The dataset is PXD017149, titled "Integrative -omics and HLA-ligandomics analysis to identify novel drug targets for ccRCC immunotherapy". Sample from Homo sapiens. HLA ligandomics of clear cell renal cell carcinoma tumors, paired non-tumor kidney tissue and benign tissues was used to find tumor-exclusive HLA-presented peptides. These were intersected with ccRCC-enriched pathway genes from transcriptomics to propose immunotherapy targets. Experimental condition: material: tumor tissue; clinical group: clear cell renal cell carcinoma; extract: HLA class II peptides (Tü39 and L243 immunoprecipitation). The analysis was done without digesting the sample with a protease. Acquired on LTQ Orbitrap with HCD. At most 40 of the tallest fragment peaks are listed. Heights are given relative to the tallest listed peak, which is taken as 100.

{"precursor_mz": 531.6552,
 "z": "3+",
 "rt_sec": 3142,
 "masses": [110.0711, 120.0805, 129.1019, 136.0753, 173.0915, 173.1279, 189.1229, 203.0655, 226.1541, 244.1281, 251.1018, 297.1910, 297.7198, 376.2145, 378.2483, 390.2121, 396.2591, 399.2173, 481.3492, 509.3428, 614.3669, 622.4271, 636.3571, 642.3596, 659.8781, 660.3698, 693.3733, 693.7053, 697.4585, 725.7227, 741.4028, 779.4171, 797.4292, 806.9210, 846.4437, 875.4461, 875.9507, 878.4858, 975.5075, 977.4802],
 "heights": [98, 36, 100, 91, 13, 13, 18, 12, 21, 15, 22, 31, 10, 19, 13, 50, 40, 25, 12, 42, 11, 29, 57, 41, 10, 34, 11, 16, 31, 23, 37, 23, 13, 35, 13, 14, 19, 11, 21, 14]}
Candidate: EAKAFLHVPAKVIIG
Confidence in the match: 0.90
PTMs: none
Elemental formula: C76H125N19O18
Precursor error: -0.8 ppm
Explained intensity: 47%
Bonds covered: 4 of 14
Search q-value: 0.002
Species: Homo sapiens
Ions assigned:
imm. H: 110.0711
imm. F: 120.0805
a2: 173.0915
y2: 189.1229
int(PAK): 297.1910
b7-18^2: 390.2121
int(VPAK): 396.2591
b7^2: 399.2173
int(PAKVI): 509.3428
int(PAKVII): 622.4271
b6-18: 642.3596
b6: 660.3698
y7: 697.4585
b7-18: 779.4171
b7: 797.4292
b8-18: 878.4858